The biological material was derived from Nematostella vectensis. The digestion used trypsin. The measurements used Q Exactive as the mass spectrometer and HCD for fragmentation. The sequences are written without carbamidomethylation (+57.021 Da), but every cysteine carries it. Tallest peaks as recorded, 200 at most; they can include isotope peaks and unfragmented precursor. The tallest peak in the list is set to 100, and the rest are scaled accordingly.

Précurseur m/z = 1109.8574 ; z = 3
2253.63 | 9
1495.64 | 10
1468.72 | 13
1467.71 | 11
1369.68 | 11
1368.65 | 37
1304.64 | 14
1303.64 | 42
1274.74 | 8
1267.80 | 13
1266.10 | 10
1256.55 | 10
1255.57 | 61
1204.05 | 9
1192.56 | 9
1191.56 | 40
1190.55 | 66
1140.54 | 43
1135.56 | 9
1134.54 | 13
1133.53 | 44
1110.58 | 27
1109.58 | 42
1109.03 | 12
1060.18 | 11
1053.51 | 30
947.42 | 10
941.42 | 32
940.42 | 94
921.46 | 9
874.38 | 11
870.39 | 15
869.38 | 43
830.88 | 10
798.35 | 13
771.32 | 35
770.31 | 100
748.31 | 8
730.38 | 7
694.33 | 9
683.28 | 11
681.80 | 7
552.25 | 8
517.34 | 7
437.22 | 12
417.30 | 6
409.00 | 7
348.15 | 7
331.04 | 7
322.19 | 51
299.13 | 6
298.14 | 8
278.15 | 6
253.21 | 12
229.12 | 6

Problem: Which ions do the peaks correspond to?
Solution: y2 = 322.19, y3 = 437.22, y4 = 552.25, y5 = 683.28, y6 = 770.31, y7 = 869.38, y8 = 940.42, y9 = 1053.51, y10 = 1140.54, y11 = 1255.57, y12 = 1368.65, y13 = 1467.71, b6 = 730.38, b14²⁺ = 830.88, int DL = 229.12, y6 isotope = 771.32, y7 isotope = 870.39, y8 isotope = 941.42, y13 isotope = 1468.72

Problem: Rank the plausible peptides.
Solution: EKMDLIDLEDETIDAEVLDSLAVSMDDFR (99%)